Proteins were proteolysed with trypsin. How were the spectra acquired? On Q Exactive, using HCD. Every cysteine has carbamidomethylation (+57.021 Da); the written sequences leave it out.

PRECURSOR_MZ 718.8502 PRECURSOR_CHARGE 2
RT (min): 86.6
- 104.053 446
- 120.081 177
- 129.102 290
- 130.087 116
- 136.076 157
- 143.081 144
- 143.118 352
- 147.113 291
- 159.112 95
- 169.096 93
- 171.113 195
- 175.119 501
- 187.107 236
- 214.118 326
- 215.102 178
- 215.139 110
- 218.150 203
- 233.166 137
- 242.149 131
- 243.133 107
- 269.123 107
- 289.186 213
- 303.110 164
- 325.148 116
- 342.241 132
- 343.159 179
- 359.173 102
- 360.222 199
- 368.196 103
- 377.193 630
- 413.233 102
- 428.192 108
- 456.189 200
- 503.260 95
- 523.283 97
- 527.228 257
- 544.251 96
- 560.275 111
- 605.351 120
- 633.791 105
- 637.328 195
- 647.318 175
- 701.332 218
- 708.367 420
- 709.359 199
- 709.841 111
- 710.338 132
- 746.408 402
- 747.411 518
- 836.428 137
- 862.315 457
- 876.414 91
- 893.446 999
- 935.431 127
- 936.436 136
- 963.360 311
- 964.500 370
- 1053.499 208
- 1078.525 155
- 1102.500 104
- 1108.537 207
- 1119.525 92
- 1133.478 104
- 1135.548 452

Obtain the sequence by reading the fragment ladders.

Precursor m/z 718.8502, charge 2+, neutral mass 1435.686 Da.

y ladder as read from the C-terminus, with water plus a proton (19.018) as the base:
y1 147.113: +128.095 = K
y2 218.150: +71.037 = A
y3 289.186: +71.036 = A
y4 360.222: +71.036 = A
y5 523.283: +163.061 = Y
y6 637.328: +114.045 = N
y7 708.367: +71.039 = A
y8 836.428: +128.061 = Q
y9 893.446: +57.018 = G
y11 1078.525: +185.079 = a gap consistent with A + N, or G + Q
y12 1135.548: +57.023 = G
Gap between the last y ion and the whole peptide (MH+): 301.15 = a gap (residues unknown)

The b ions, taken from the N-terminus, build up from a proton (1.007):
b2 171.113: +170.106 = a gap consistent with A + V, or G + L/I
b4 359.173: +188.060 = a gap consistent with G + M, or S + T
b6 544.251: +185.078 = a gap consistent with A + N, or G + Q

From b 171.113, y 1135.548 and the neutral mass: 131.04 = M

Combined: {170.106}MG{185.078}GQANYAAAK. These steps give only the mass of each gap.

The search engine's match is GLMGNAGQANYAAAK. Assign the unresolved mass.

Gap 170.106 -> GL (170.106)
Gap 185.078 -> NA (185.080)
The peptide's calculated mass is 1435.688 Da.

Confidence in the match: 0.99
Labelled peaks:
m/z 104.053: immonium M
m/z 129.102: y1-H2O
m/z 130.087: y1-NH3
m/z 136.076: immonium Y
m/z 143.081: AA internal
m/z 143.118: a2
m/z 147.113: y1
m/z 171.113: b2
m/z 214.118: AAA internal
m/z 218.150: y2
m/z 289.186: y3
m/z 303.110: MGN internal
m/z 359.173: b4
m/z 360.222: y4
m/z 456.189: b5-NH3
m/z 523.283: y5
m/z 527.228: b6-NH3
m/z 544.251: b6
m/z 633.791: y13²⁺
m/z 637.328: y6
m/z 708.367: y7
m/z 709.841: prec-H2O²⁺
m/z 710.338: prec-NH3²⁺
m/z 836.428: y8
m/z 876.414: y9-NH3
m/z 893.446: y9
m/z 1078.525: y11
m/z 1135.548: y12